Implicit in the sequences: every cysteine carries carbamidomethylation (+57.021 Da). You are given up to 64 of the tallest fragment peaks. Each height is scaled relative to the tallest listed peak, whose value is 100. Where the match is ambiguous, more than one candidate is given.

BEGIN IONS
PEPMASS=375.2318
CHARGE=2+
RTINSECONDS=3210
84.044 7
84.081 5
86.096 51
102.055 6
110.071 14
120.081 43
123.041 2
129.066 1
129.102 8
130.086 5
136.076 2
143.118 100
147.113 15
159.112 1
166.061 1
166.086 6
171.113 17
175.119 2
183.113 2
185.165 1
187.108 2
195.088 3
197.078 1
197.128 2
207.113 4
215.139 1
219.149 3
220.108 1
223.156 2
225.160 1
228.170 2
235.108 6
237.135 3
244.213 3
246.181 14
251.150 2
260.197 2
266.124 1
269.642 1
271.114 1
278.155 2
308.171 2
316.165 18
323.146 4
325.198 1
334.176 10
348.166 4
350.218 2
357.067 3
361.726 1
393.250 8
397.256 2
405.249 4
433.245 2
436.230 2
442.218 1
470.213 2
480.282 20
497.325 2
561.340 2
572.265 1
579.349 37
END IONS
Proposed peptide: GIVSFVK [0.99]
Modified residues: none | Elemental formula: C36H60N8O9 | Calculated mass: 748.4483 Da | Error: +1.0 ppm | Intensity explained: 78% | Bond coverage: 5 of 6 | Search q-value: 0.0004 | Protein: Proteasome regulatory subunit, putative (EHI_136180, C4M298) | Position in protein: 404-410 | Organism: Entamoeba histolytica | Measured neutral mass: 748.449 Da | Residues whose order the peaks leave open: G1-I2
Fragment ions:
- 84.081: imm. K-NH3
- 86.096: imm. L/I
- 120.081: imm. F
- 129.102: y1-H2O
- 130.086: y1-NH3
- 143.118: a2
- 147.113: y1
- 159.112: internal VS-CO
- 171.113: b2
- 187.108: internal VS
- 207.113: internal SF-CO
- 228.170: y2-H2O
- 235.108: internal SF
- 246.181: y2
- 316.165: internal VSF-H2O
- 334.176: internal VSF
- 393.250: y3
- 433.245: internal VSFV
- 480.282: y4
- 561.340: y5-H2O
- 579.349: y5

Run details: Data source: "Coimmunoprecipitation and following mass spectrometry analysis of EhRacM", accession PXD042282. The specimen is from Entamoeba histolytica HM-1:IMSS. Recorded for this sample: strain: HM-1:IMSS; material: trophozoites; genotype: HA-EhRacM overexpression; treatment: DSP crosslinking; medium: BIS medium; extract: anti-HA co-immunoprecipitation eluate. Protein cleavage by trypsin. Source instrument: Orbitrap Fusion Lumos.